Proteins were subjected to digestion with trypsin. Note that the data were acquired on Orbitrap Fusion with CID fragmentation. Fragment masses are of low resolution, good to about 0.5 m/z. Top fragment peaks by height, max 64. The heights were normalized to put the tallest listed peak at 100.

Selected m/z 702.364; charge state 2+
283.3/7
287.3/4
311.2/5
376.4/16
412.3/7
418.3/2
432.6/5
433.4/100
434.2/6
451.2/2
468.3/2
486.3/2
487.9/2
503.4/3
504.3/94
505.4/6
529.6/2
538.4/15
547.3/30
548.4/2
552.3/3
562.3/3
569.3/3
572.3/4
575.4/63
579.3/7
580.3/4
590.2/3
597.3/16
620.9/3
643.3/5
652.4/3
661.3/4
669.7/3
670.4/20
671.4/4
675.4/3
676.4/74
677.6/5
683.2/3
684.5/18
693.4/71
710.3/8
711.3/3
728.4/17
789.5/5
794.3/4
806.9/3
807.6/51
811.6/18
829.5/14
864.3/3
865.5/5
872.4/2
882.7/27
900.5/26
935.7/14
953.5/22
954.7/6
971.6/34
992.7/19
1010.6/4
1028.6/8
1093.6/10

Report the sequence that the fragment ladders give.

The precursor at m/z 702.364 with charge 2+ has a neutral mass of 1402.713 Da.

y series | from C-terminus | start H2O + H+ (19.018):
y1 376.4: +357.4 = K(+229.16)
y2 433.4: +57.0 = G
y3 504.3: +70.9 = A
y4 575.4: +71.1 = A
y5 676.4: +101.0 = T
y6 807.6: +131.2 = M
y7 935.7: +128.1 = Q
y8 992.7: +57.0 = G
y9 1093.6: +100.9 = T
MH+ minus the last y ion: 310.1 = a gap consistent with F + Y, or M(+15.99) + Y

From the N-terminus, the b series, with one proton (1.007) as its origin:
b2 311.2: +310.2 = a gap consistent with F + Y, or M(+15.99) + Y
b3 412.3: +101.1 = T
b5 597.3: +185.0 = a gap consistent with A + N, or G + Q
b6 728.4: +131.1 = M
b7 829.5: +101.1 = T
b8 900.5: +71.0 = A
b9 971.6: +71.1 = A
b10 1028.6: +57.0 = G
Delta (MH+ - H2O - last b): 357.1 = K(+229.16)

That gives <310.2>TGQMTAAGK(tmt); these steps do not settle the rest.

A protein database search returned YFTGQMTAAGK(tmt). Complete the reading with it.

Gap 310.2 -> YF (310.132)
Its calculated mass is 1402.712 Da, and the precursor gives 1402.713.

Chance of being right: 99%
Identified fragments:
| m/z | ion |
|---|---|
| 283.3 | a2 |
| 311.2 | b2 |
| 376.4 | y1 |
| 412.3 | b3 |
| 433.4 | y2 |
| 434.2 | y2 iso1 |
| 504.3 | y3 |
| 505.4 | y3 iso1 |
| 538.4 | y9-H2O++ |
| 547.3 | y9++ |
| 575.4 | y4 |
| 579.3 | b5-H2O |
| 597.3 | b5 |
| 676.4 | y5 |
| 677.6 | y5 iso1 |
| 693.4 | precursor-H2O++ |
| 710.3 | b6-H2O |
| 728.4 | b6 |
| 789.5 | y6-H2O |
| 807.6 | y6 |
| 829.5 | b7 |
| 900.5 | b8 |
| 935.7 | y7 |
| 953.5 | b9-H2O |
| 954.7 | b9-H2O iso1 |
| 971.6 | b9 |
| 992.7 | y8 |
| 1010.6 | b10-H2O |
| 1028.6 | b10 |
| 1093.6 | y9 |